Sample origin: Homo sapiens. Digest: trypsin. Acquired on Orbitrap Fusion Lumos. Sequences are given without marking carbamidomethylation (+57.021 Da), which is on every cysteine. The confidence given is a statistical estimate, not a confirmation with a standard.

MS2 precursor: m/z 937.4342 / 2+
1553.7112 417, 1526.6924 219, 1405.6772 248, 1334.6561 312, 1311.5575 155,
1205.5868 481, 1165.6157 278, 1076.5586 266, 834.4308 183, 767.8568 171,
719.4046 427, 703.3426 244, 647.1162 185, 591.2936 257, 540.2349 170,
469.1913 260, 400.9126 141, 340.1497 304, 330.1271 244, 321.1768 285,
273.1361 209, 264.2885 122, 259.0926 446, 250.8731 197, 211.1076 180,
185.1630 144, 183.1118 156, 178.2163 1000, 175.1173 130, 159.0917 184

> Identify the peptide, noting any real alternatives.
(-17.03)-QVEEAEEEIDRLESSK (99%)

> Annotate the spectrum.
{"a2+": 183.1118, "b2+": 211.1076, "int EE": 259.0926, "y3+": 321.1768, "int EEA": 330.1271, "b3+": 340.1497, "b4+": 469.1913, "b5+": 540.2349, "y12++": 703.3426, "y6+": 719.4046, "y13++": 767.8568, "y7+": 834.4308, "y9+": 1076.5586, "b11+": 1311.5575, "y12+": 1405.6772}

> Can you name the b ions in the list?
b2, b3, b4, b5 and b11.